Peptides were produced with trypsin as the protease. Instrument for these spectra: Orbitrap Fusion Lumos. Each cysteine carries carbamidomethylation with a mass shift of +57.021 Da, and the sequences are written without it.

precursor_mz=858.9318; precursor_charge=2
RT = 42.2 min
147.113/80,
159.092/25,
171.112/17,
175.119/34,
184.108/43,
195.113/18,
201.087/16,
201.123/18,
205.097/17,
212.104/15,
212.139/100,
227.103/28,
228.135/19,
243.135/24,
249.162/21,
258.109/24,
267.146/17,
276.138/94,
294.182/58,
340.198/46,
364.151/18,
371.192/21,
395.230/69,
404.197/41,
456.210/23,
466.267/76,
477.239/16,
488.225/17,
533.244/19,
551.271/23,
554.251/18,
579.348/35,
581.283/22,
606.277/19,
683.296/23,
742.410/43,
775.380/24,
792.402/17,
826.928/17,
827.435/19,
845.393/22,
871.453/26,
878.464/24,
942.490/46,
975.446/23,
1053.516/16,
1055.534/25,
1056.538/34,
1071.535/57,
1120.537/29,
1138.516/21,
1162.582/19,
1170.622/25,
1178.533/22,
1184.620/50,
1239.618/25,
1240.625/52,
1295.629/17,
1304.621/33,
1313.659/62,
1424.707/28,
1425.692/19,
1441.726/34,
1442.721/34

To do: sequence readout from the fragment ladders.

Precursor neutral mass is 1715.849 Da (m/z 858.9318, charge state 2+).

y ladder (C-terminus first), start = water + proton (19.018):
y1 147.113: +128.095 = K
y2 294.182: +147.069 = F
y3 395.230: +101.048 = T
y4 466.267: +71.037 = A
y5 579.348: +113.081 = L/I
y6 742.410: +163.062 = Y
y7 871.453: +129.043 = E
y8 942.490: +71.037 = A
y9 1071.535: +129.045 = E
y10 1184.620: +113.085 = L/I
y11 1313.659: +129.039 = E
y12 1441.726: +128.067 = Q
Subtract the last y ion from the whole peptide (MH+): 275.13 = a gap (could be F + Q, or K + M(+15.99), in either order)

b ladder, read from the N-terminal end, beginning with a proton (1.007):
b2 276.138: +275.131 = a gap (could be F + Q, or K + M(+15.99), in either order)
b3 404.197: +128.059 = Q
b4 533.244: +129.047 = E
b6 775.380: +242.136 = a gap (could be E + L/I, or K + N, in either order)
b8 975.446: +200.066 = a gap (could be A + E, in either order)
b9 1138.516: +163.070 = Y

Partial sequence: <275.131>QELEAEYLATFK. I and L are not distinguished.

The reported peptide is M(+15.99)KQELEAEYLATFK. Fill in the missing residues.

- M(+15.99)K: calculated 275.130, observed 275.131
The peptide's calculated mass is 1715.844 Da.

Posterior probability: 99%
Assigned peaks:
147.113: y1
201.087: int EA
212.139: b2-CH4SO
243.135: int EL
258.109: int QE
276.138: b2
294.182: y2
340.198: b3-CH4SO
364.151: int AEY
371.192: int QEL
395.230: y3
404.197: b3
466.267: y4
488.225: b8++
533.244: b4
579.348: y5
742.410: y6
775.380: b6
826.928: precursor-CH4SO++
827.435: precursor-CH4SO++ isotope
871.453: y7
942.490: y8
975.446: b8
1053.516: y9-H2O
1071.535: y9
1138.516: b9
1184.620: y10
1295.629: y11-H2O
1304.621: b11-H2O
1313.659: y11
1424.707: y12-NH3
1441.726: y12
1442.721: y12 isotope